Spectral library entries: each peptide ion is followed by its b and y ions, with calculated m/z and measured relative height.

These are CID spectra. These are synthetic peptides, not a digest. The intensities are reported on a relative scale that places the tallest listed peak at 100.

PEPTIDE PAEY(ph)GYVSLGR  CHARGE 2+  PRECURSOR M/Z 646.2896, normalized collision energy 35
232.1404|10 y2
298.1397|12 b3
345.2245|14 y3
432.2565|100 y4
531.3250|38 y5
541.1694|24 b4
562.2446|7 y9++
597.7632|26 y10++
598.1909|9 b5
694.3882|13 y6
751.4097|45 y7
761.2542|20 b6
860.3226|35 b7
947.3546|5 b8
994.4394|41 y8
1060.4387|3 b9
1117.4602|1 b10
1123.4819|19 y9
1194.5190|18 y10

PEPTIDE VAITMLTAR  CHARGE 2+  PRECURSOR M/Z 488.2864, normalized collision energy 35
171.1128|18 b2
175.1190|11 y1
230.6475|1 y4++
246.1561|5 y2
284.1969|6 b3
296.1678|2 y5++
347.2037|10 y3
385.2445|8 b4
403.2336|100 y7++
438.7522|13 y8++
460.2878|42 y4
516.2850|8 b5
591.3283|13 y5
629.3691|6 b6
692.3760|26 y6
730.4167|5 b7
801.4539|9 b8
805.4600|66 y7
876.4971|11 y8

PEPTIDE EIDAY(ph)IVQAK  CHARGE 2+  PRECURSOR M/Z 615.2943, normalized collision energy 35
218.1499|14 y2
243.1339|7 b2
346.2085|30 y3
358.1609|4 b3
401.1989|1 y6++
429.1980|6 b4
436.7175|38 y7++
445.2769|40 y4
494.2310|100 y8++
550.7730|3 y9++
558.3610|63 y5
672.2277|6 b5
785.3117|4 b6
801.3906|89 y6
872.4277|32 y7
884.3801|6 b7
987.4547|57 y8
1012.4387|6 b8
1083.4758|3 b9
1100.5387|1 y9